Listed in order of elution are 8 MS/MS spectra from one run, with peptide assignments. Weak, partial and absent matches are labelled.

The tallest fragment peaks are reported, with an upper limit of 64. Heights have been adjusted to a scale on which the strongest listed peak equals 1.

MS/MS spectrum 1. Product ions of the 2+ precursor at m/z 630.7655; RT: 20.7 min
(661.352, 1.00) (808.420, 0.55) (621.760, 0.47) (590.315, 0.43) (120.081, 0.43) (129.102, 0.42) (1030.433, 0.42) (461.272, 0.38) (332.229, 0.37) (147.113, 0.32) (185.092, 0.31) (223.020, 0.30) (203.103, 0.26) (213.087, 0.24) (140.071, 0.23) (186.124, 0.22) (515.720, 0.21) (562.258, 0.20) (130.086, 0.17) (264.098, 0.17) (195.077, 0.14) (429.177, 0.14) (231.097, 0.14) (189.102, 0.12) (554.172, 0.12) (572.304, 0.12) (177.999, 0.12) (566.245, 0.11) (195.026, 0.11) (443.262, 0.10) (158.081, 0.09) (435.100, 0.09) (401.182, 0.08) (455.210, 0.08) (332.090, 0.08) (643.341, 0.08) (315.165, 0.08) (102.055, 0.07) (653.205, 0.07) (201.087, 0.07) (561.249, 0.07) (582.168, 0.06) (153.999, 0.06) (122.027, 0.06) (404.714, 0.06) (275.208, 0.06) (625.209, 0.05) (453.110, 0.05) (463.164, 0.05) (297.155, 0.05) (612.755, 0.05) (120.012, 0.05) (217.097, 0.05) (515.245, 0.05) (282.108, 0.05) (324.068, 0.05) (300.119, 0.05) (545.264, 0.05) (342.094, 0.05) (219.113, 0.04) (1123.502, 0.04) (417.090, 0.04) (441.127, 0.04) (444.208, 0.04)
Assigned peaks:
  147.11 y1
  275.21 y2
  332.23 y3
  461.27 y4
  590.32 y5
  661.35 y6
  808.42 y7
  404.71 y7++
  1030.43 y8
  515.72 y8++
  566.25 y9++
  231.10 b2
  453.11 b3
  129.10 y1-H2O
  130.09 y1-NH3
  443.26 y4-H2O
  572.30 y5-H2O
  643.34 y6-H2O
  213.09 b2-H2O
  435.10 b3-H2O
  582.17 b4-H2O
  653.21 b5-H2O
  102.06 a1
  203.10 a2
  621.76 prec-H2O++
  186.12 GK internal
  201.09 AE internal
  219.11 FA internal
  297.16 EGK-H2O internal
  315.17 EGK internal
  324.07 TC[+119.0041] internal
  441.13 C[+119.0041]FA internal
  444.21 EEGK internal
  120.08 imm F
Potential peptides:
1. ETC[+119.0041]FAEEGKK (confidence 40%)

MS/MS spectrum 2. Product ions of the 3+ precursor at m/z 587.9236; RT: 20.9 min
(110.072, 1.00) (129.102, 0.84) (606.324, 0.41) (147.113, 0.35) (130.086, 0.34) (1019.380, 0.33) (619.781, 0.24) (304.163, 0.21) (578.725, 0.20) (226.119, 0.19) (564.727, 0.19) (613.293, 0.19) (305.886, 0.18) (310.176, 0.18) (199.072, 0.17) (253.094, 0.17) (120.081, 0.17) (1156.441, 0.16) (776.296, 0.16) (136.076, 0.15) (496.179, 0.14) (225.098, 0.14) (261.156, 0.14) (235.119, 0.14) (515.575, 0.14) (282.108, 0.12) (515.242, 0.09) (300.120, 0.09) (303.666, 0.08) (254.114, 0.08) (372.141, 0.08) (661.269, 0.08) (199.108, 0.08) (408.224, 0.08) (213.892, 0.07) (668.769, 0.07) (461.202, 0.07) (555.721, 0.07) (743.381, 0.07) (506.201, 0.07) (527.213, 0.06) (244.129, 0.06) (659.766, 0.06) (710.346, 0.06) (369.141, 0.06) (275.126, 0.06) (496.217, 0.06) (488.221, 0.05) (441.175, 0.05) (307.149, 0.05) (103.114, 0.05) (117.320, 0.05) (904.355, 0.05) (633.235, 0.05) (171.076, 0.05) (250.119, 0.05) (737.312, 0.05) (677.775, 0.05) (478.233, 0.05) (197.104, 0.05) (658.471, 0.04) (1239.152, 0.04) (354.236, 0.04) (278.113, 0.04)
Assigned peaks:
  147.11 y1
  261.16 y2
  408.22 y3
  606.32 y5
  303.67 y5++
  743.38 y6
  619.78 y10++
  488.22 y12+++
  199.07 b2
  300.12 b3
  661.27 b6
  776.30 b7
  904.36 b8
  1019.38 b9
  1156.44 b10
  578.73 b10++
  677.78 b12++
  129.10 y1-H2O
  130.09 y1-NH3
  244.13 y2-NH3
  282.11 b3-H2O
  369.14 b4-H2O
  506.20 b5-H2O
  668.77 b12-H2O++
  171.08 a2
  197.10 SH-CO internal
  199.11 PT internal
  225.10 SH internal
  235.12 HP internal
  253.09 HD internal
  275.13 HH internal
  496.18 HDQD internal
  110.07 imm H
  120.08 imm F
Potential peptides:
1. TD(-18.01)TSHHDQDHPTFNK (confidence 50%)
2. T(-18.01)DTSHHDQDHPTFNK (confidence 35%)
Positional isomers that this scan does not fully resolve.

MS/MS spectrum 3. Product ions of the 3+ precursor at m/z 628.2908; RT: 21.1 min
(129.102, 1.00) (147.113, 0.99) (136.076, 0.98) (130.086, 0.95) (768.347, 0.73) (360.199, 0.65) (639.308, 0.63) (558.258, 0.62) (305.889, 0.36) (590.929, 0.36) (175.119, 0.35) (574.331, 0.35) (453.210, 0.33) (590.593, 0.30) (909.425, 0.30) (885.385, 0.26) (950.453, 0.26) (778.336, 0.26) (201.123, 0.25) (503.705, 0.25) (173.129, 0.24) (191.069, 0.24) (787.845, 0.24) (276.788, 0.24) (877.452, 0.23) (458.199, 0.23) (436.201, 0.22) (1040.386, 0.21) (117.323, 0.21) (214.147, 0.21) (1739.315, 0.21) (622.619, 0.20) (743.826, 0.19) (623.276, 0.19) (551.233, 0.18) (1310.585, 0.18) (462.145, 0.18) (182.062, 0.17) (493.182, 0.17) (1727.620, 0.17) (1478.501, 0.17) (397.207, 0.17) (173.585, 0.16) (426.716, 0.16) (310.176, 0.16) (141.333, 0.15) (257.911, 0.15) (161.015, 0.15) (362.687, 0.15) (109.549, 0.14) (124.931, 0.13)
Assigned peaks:
  147.11 y1
  310.18 y2
  397.21 y3
  639.31 y6
  768.35 y7
  885.39 y16++
  590.59 y16+++
  201.12 b2
  558.26 b10++
  743.83 b14++
  129.10 y1-H2O
  130.09 y1-NH3
  503.71 y9-H2O++
  778.34 b15-H2O++
  173.13 a2
  622.62 prec-NH3+++
  136.08 imm Y
  590.93 y16+++ isotope
Potential peptides:
1. ISCTIANRCH[+15.9949]EGGQSYK (confidence 30%)

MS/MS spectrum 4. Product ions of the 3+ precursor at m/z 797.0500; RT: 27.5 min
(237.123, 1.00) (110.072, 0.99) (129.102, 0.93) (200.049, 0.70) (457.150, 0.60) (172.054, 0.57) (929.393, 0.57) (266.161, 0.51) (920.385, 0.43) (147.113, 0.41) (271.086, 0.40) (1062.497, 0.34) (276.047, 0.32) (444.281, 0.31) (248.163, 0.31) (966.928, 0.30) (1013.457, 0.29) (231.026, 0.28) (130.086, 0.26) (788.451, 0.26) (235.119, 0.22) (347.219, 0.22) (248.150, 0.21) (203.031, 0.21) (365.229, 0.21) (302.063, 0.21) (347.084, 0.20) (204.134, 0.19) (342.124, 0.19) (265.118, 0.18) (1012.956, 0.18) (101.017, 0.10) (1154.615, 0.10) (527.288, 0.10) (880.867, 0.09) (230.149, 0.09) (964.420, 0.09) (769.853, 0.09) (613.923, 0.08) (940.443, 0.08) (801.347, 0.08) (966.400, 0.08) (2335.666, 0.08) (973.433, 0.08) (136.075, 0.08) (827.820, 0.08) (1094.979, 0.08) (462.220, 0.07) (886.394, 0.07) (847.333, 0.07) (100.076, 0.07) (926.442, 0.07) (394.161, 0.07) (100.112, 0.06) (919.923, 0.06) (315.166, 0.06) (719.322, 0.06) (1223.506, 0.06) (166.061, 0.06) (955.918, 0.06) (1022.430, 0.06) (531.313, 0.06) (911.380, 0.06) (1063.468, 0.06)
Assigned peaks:
  147.11 y1
  248.16 y2
  444.28 y4
  531.31 y5
  788.45 y8
  527.29 y10++
  1154.62 y11
  1012.96 y16++
  1062.50 y17++
  266.16 b2
  365.23 b3
  801.35 b11++
  886.39 b13++
  973.43 b15++
  129.10 y1-H2O
  130.09 y1-NH3
  230.15 y2-H2O
  248.15 b2-H2O
  347.22 b3-H2O
  964.42 b15-H2O++
  110.07 imm H
  136.08 imm Y
  1013.46 y16++ isotope
Potential peptides:
1. HKVYAC[+305.0682]EVTHQGLSSPVTK (confidence 35%)

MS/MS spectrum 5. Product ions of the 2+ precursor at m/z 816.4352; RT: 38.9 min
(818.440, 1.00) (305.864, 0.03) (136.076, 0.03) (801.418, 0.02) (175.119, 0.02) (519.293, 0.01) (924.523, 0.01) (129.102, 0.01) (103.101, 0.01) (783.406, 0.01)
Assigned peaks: none
Potential peptides: no reliable match

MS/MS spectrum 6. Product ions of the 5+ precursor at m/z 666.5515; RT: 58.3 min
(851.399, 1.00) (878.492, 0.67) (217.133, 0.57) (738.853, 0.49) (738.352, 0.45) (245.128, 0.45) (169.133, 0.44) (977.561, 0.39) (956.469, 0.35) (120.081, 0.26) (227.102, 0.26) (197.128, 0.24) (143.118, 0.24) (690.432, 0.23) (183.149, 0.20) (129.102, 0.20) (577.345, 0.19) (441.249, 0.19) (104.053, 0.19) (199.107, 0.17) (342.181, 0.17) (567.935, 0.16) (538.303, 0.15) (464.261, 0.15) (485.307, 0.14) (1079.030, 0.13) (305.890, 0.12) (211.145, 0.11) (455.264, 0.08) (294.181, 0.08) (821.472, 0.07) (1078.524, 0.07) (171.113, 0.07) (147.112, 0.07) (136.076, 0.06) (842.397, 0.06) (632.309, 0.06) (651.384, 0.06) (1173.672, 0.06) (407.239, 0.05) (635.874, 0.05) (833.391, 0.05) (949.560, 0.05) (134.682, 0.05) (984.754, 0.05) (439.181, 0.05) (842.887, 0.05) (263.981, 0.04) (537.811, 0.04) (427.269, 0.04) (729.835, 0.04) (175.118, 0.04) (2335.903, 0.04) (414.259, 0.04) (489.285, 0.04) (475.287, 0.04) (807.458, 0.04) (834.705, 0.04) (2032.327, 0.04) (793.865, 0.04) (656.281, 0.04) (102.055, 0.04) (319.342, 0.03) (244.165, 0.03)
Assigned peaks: none
Potential peptides: unassigned

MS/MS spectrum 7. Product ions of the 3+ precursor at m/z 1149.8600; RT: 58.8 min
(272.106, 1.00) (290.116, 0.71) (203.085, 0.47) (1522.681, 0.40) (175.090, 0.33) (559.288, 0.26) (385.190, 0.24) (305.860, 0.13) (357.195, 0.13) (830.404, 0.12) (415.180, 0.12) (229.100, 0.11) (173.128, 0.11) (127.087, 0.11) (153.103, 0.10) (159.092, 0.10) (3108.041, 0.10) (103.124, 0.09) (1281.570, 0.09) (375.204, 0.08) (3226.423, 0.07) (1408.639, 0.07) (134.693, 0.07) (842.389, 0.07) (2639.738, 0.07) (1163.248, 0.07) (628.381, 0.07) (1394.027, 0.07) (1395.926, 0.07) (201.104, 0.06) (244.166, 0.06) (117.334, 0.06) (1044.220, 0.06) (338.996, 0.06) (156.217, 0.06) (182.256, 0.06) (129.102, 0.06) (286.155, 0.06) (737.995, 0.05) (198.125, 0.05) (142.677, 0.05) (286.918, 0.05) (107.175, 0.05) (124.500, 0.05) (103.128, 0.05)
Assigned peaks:
  559.29 y4
  830.40 y7
  1522.68 y26++
  203.09 b2
  290.12 b3
  129.10 y1-H2O
  272.11 b3-H2O
  385.19 b4-H2O
  175.09 a2
  286.16 WV internal
  159.09 imm W
Potential peptides:
1. AMSIPM[+15.9949]WVDNVQCPKGPDTLWQCPSSPWEK selected as M+1 (confidence 10%)
2. AMSIPMWVDNVQCPKGPDTLW[+15.9949]QCPSSPWEK selected as M+1 (confidence 10%)
3. AMSIPMW[+15.9949]VDNVQCPKGPDTLWQCPSSPWEK selected as M+1 (confidence 10%)
4. AMSIPMWVDNVQCPKGP[+15.9949]DTLWQCPSSPWEK selected as M+1 (confidence 10%)
Positional isomers that this scan does not fully resolve.

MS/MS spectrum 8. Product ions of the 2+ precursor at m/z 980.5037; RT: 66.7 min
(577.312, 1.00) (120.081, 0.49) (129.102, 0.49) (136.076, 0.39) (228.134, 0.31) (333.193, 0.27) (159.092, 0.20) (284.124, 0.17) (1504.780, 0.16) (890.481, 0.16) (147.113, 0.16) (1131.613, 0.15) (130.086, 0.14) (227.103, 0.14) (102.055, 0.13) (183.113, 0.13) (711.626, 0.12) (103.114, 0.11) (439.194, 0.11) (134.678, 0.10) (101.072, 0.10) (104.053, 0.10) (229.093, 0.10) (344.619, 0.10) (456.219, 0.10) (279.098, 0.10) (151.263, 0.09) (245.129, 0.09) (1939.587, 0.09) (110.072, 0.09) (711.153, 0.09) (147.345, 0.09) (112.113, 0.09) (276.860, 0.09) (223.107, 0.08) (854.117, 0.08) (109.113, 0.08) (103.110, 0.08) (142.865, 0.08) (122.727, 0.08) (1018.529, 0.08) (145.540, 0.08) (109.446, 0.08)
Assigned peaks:
  147.11 y1
  333.19 y2
  577.31 y4
  890.48 y7
  1018.53 y8
  1131.61 y9
  1504.78 y12
  228.13 b2
  456.22 b4
  129.10 y1-H2O
  130.09 y1-NH3
  439.19 b4-NH3
  227.10 PE internal
  229.09 NN internal
  245.13 PF internal
  101.07 imm Q
  102.06 imm E
  120.08 imm F
  159.09 imm W
Potential peptides:
1. INNNPEFLQLAEPFWK (confidence 99%)
Modifications: none
Cleavage: one end was not made by the enzyme

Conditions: Origin (species): Homo sapiens. Recorded for this sample: material: cerebrospinal fluid. Enzymatic digestion was performed using trypsin. Data acquired on Q Exactive HF.